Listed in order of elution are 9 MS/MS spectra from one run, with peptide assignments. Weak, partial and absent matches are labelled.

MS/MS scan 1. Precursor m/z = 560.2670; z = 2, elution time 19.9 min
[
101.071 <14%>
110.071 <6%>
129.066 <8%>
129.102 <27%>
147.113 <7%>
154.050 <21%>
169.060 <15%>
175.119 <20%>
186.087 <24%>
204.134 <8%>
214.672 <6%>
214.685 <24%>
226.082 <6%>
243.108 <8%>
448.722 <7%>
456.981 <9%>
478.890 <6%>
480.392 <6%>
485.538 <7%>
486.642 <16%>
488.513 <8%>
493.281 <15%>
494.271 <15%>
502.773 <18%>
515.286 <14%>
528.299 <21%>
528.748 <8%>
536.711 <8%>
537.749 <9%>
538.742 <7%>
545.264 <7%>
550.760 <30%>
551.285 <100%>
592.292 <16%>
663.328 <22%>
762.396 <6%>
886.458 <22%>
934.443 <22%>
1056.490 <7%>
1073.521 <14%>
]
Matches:
#1 GQGDVATTAN[+0.9840]GK [90%]
Modified residues: deamidation on N10 | Error: -0.8 ppm | Cleavages seen: 7 of 11
Assigned peaks: 101.071 = imm. Q, 129.102 = y1-H2O, 147.113 = y1, 169.060 = b2-NH3, 186.087 = b2, 204.134 = y2, 226.082 = b3-NH3, 243.108 = b3, 592.292 = y6, 663.328 = y7, 762.396 = y8, 934.443 = y10

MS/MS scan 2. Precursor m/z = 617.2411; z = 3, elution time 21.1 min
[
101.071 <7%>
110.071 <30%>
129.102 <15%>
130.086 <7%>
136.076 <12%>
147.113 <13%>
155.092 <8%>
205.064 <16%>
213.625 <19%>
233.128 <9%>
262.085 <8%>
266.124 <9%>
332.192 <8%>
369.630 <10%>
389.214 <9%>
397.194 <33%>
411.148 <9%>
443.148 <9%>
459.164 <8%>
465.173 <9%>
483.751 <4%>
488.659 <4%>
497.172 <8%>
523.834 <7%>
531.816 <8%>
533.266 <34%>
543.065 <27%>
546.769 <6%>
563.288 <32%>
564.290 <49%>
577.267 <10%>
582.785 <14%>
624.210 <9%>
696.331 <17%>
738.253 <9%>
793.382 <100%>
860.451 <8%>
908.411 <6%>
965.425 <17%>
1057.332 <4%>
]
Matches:
#1 M[+31.9898]GGGGTMNM[+15.9949]GDPYGSGGQK [50%]
#2 MGGGGTM[+31.9898]NM[+15.9949]GDPYGSGGQK [35%]
The fragments leave the site open.
Protein's organism: Mus musculus
Assigned peaks for the first candidate: 101.071 = imm. Q, 129.102 = y1-H2O, 130.086 = y1-NH3, 136.076 = imm. Y, 147.113 = y1, 205.064 = int(M[+15.9949]G), 262.085 = int(NM[+15.9949]), 332.192 = y3, 389.214 = y4, 397.194 = y8^2, 533.266 = y6, 624.210 = b7, 696.331 = y7, 738.253 = b8, 793.382 = y8, 908.411 = y9, 965.425 = y10, 1057.332 = b11

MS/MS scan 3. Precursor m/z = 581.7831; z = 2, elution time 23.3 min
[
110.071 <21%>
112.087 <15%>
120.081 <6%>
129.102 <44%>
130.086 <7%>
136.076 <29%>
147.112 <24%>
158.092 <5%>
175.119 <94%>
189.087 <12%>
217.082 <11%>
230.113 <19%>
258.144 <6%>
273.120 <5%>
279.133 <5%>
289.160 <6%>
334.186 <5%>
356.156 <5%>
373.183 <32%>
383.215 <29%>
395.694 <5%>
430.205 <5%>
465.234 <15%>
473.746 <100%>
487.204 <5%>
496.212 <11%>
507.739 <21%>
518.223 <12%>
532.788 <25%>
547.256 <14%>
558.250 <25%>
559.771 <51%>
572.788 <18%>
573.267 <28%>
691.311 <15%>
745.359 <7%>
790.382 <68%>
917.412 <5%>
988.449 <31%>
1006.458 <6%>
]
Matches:
#1 TDRPQFQN[+0.9840]R [85%]
#2 TDRPQFQ[+0.9840]NR [15%]
The fragments leave the site open.
Modified residues: deamidation on N8 | Error: -0.9 ppm | Cleavages seen: 4 of 8 | Protein's organism: Mus musculus
Assigned peaks for the first candidate: 112.087 = imm. R-NH3, 120.081 = imm. F, 158.092 = y1-NH3, 175.119 = y1, 189.087 = a2, 217.082 = b2, 273.120 = y2-NH3, 356.156 = b3-NH3, 373.183 = b3, 395.694 = y6^2, 465.234 = y7-NH3^2, 473.746 = y7^2, 573.267 = precursor-NH3^2, 745.359 = b6, 790.382 = y6, 988.449 = b8

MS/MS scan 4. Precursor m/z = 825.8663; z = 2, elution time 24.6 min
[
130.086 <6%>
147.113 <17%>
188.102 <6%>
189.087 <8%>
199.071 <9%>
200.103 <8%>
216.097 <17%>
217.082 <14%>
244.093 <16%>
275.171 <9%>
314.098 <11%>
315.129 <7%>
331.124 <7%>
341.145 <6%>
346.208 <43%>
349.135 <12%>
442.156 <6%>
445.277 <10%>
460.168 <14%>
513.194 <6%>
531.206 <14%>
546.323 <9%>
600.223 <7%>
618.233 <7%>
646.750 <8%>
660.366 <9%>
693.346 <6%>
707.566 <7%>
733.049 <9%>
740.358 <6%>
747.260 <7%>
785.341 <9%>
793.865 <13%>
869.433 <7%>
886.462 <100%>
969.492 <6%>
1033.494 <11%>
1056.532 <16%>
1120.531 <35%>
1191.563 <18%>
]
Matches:
#1 N[+0.9840]TDQASM[+15.9949]PENTVAQK [90%]
#2 NTDQ[+0.9840]ASM[+15.9949]PENTVAQK [10%]
The fragments leave the site open.
Modified residues: deamidation on N1 and oxidation on M7 | Error: -1.4 ppm | Cleavages seen: 11 of 14 | Protein's organism: Mus musculus
Assigned peaks for the first candidate: 130.086 = y1-NH3, 147.113 = y1, 188.102 = int(NT-CO), 189.087 = a2, 199.071 = b2-H2O, 200.103 = int(QA), 216.097 = int(NT), 217.082 = b2, 244.093 = int(DQ), 275.171 = y2, 314.098 = b3-H2O, 315.129 = int(DQA), 341.145 = int(PEN), 346.208 = y3, 442.156 = b4-H2O, 445.277 = y4, 460.168 = b4, 513.194 = b5-H2O, 531.206 = b5, 546.323 = y5, 600.223 = b6-H2O, 618.233 = b6, 660.366 = y6, 747.260 = b7-H2O, 793.865 = precursor-CH4SO^2, 869.433 = y8-NH3, 886.462 = y8, 969.492 = y9-CH4SO, 1033.494 = y9, 1056.532 = y10-CH4SO, 1120.531 = y10, 1191.563 = y11

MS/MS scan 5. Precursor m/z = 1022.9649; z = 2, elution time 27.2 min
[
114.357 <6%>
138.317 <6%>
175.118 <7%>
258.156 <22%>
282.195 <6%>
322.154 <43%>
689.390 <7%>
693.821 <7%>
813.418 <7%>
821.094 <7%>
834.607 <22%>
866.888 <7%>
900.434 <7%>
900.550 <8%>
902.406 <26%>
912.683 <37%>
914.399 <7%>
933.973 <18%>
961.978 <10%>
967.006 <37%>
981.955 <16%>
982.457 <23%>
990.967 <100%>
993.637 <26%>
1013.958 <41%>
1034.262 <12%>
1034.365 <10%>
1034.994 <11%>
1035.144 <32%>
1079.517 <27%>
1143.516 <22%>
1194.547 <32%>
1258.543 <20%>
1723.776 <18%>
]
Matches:
#1 ALEDETKN[+0.9840]HEAQIQDM[+15.9949]R [85%]
Modified residues: deamidation on N8 and oxidation on M16 | Error: -0.7 ppm | Cleavages seen: 5 of 16 | Protein's organism: Mus musculus
Assigned peaks: 175.118 = y1, 258.156 = y2-CH4SO, 322.154 = y2, 693.821 = y11^2, 813.418 = y7-CH4SO, 902.406 = b8, 990.967 = precursor-CH4SO^2, 1013.958 = precursor-H2O^2, 1079.517 = y9-CH4SO, 1143.516 = y9, 1194.547 = y10-CH4SO, 1258.543 = y10, 1723.776 = b15

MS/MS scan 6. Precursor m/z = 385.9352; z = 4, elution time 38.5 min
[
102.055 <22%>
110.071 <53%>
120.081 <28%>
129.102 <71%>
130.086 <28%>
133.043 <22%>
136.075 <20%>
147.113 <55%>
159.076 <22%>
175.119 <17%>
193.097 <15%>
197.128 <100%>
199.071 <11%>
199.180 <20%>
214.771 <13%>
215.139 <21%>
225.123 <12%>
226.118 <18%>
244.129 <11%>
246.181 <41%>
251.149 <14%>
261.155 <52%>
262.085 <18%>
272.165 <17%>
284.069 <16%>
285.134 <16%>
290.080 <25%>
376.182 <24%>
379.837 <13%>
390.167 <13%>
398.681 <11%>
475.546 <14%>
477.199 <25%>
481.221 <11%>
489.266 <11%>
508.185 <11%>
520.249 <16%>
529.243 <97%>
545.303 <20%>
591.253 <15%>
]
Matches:
#1 VC[+57.0215]EIHFHEIN[+0.9840]NK [95%]
Modified residues: carbamidomethylation on C2 and deamidation on N10 | Error: -1.5 ppm | Cleavages seen: 6 of 11
Assigned peaks: 102.055 = imm. E, 110.071 = imm. H, 120.081 = imm. F, 129.102 = y1-H2O, 130.086 = y1-NH3, 133.043 = imm. C(cam), 147.113 = y1, 244.129 = y2-NH3, 261.155 = y2, 376.182 = y3, 481.221 = y11^3, 489.266 = y4, 520.249 = y8^2

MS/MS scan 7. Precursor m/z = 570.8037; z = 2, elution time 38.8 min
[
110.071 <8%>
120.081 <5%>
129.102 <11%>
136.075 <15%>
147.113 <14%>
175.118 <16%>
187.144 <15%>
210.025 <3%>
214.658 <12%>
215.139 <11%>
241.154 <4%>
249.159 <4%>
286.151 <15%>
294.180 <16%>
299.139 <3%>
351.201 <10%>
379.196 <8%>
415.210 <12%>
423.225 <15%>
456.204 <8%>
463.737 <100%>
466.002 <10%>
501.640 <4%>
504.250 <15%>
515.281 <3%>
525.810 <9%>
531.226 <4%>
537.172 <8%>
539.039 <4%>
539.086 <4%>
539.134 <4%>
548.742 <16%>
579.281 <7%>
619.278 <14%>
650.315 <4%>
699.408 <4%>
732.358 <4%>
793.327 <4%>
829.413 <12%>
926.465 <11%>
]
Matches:
#1 TLPPLN[+0.9840]GGQSR [99%]
Modified residues: deamidation on N6 | Error: -0.6 ppm | Cleavages seen: 6 of 10 | Protein's organism: Mus musculus
Assigned peaks: 175.118 = y1, 187.144 = a2, 215.139 = b2, 294.180 = b3-H2O, 415.210 = y8^2, 423.225 = int(PPLN[+0.9840]), 463.737 = y9^2, 504.250 = y5, 619.278 = y6, 732.358 = y7, 829.413 = y8, 926.465 = y9

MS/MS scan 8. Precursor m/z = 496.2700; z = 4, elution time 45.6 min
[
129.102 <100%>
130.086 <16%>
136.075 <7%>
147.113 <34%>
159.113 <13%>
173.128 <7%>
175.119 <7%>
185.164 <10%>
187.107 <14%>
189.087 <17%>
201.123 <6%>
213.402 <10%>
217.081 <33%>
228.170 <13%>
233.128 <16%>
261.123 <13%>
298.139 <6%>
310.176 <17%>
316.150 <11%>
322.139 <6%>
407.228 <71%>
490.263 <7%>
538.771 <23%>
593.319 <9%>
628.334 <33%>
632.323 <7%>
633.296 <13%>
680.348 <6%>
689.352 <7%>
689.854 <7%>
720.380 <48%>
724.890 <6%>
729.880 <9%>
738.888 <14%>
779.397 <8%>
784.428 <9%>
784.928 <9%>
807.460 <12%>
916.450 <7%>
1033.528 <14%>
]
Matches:
#1 VSEVKPTYRN[+0.9840]SITVPYK [90%]
Modified residues: deamidation on N10 | Error: -0.6 ppm | Cleavages seen: 10 of 16 | Protein's organism: Mus musculus
Assigned peaks: 129.102 = y1-H2O, 130.086 = y1-NH3, 136.075 = imm. Y, 147.113 = y1, 159.113 = a2, 173.128 = int(SI-CO), 187.107 = b2, 189.087 = int(SE-CO), 201.123 = int(SI), 217.081 = int(SE), 228.170 = int(VK), 233.128 = int(PY-CO), 261.123 = int(PY), 298.139 = b3-H2O, 310.176 = y2, 316.150 = b3, 407.228 = y3, 490.263 = int(KPTY), 628.334 = y16^3, 633.296 = int(PTYRN[+0.9840]), 720.380 = y12^2, 729.880 = b13-H2O^2, 738.888 = b13^2, 784.428 = y13^2, 784.928 = y13^2 isotope, 807.460 = y7

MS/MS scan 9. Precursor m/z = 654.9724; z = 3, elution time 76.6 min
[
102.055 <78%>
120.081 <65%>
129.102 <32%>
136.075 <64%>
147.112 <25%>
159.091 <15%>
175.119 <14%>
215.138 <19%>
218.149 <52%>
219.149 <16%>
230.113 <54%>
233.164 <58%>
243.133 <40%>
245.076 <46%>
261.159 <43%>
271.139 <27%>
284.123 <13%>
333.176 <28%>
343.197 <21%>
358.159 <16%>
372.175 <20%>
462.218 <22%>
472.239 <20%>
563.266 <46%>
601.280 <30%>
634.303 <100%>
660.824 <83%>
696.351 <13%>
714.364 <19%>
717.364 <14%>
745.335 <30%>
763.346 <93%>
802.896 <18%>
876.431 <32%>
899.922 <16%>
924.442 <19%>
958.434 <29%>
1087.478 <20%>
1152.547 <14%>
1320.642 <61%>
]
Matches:
#1 TQLEELEDELQ[+0.9840]ATEDAK [99%]
Modified residues: deamidation on Q11 | Error: +0.0 ppm | Cleavages seen: 14 of 16
Assigned peaks: 102.055 = imm. E, 129.102 = y1-H2O, 147.112 = y1, 215.138 = int(LE-CO), 218.149 = y2, 230.113 = b2, 243.133 = int(LE), 245.076 = int(ED), 333.176 = y3, 343.197 = b3, 358.159 = int(LED), 372.175 = int(LEE), 462.218 = y4, 472.239 = b4, 563.266 = y5, 601.280 = b5, 634.303 = y6, 696.351 = b6-H2O, 714.364 = b6, 745.335 = y7-H2O, 763.346 = y7, 876.431 = y8, 958.434 = b8, 1087.478 = b9

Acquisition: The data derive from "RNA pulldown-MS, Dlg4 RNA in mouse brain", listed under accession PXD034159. Organism of origin: Mus musculus. The study aims to find brain RNA-binding proteins that prefer m6A-modified RNA. Biotinylated RNA baits from a known m6A site in the Dlg4 (PSD-95) mRNA 3'-UTR, carrying m6A or unmodified A, were used for pulldowns from mouse brain lysate. Enrichment was compared against the A-RNA and no-RNA pulldowns. Experimental condition: material: brain lysate; extract: RNA pulldown eluate (biotin elution). The protease here was trypsin. Instrument: Q Exactive HF.